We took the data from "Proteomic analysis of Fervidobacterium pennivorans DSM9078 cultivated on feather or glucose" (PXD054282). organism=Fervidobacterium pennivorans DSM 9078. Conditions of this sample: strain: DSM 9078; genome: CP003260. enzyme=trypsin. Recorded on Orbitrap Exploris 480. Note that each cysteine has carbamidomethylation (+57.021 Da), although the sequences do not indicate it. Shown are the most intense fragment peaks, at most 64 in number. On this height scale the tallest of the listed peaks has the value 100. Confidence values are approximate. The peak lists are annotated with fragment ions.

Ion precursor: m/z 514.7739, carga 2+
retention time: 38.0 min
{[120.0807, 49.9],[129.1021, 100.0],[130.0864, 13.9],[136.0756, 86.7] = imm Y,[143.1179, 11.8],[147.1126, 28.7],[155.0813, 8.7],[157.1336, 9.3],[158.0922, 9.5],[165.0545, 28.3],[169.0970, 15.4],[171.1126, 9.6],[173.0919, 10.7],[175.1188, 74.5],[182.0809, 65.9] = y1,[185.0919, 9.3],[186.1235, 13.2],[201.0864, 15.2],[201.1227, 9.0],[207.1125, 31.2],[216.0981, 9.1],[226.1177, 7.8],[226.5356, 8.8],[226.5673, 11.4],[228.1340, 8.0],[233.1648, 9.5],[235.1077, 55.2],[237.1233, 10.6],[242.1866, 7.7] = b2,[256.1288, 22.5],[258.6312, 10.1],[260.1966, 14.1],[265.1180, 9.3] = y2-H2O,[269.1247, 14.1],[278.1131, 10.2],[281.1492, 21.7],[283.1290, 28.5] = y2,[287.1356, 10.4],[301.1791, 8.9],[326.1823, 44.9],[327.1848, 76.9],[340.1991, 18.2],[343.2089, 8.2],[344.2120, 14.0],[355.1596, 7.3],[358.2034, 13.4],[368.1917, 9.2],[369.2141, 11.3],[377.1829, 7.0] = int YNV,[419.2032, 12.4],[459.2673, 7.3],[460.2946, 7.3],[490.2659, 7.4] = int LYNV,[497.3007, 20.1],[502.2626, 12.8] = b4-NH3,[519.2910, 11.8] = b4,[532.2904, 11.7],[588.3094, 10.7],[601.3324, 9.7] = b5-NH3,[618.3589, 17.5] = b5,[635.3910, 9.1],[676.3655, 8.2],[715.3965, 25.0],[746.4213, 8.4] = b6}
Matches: {"KLYNVQTY": 0.80, "KIYNVQTY": 0.15}
The I/L forms fit the peaks equally well.
Observed mass: 1027.533 Da